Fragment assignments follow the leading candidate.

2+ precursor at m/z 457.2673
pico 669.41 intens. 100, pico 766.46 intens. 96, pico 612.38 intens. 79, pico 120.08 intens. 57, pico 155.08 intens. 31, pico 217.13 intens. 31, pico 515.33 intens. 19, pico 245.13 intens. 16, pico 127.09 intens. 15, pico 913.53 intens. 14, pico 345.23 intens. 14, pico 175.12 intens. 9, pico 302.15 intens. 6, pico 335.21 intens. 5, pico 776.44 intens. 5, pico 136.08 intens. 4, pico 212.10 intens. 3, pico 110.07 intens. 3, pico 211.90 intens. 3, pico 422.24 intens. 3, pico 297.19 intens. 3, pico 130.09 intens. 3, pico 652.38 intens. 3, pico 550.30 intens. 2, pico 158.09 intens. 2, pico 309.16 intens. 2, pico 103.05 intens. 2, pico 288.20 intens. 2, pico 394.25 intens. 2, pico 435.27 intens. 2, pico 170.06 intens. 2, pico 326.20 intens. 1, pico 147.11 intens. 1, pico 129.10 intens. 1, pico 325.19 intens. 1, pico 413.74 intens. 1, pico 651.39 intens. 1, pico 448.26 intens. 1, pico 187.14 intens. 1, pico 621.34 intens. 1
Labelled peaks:
175.12  y1
288.20  y2
345.23  y3
515.33  y5
612.38  y6
669.41  y7
335.21  y7^2+
766.46  y8
245.13  b2
302.15  b3
158.09  y1-NH3
652.38  y7-NH3
217.13  a2
448.26  prec-H2O^2+
913.53  prec
127.09  internal PG-CO
155.08  internal PG
212.10  internal GPG
309.16  internal PGPG
325.19  internal GPGL
422.24  internal PGPGL
120.08  Imm-F
ID: FPGPGLGIR
Match confidence: very high
Mods: none
Molecular formula: C43H68N12O10
Calculated mass: 912.5181 Da
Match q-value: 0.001
Organism: Bacillus subtilis
Neutral mass: 912.520 Da
Order taken from the database: G5-L6

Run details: Sample source (organism): Bacillus subtilis subsp. subtilis str. 168. Experimental condition: strain: 168. For digestion, trypsin was used. Acquisition was done on Q Exactive.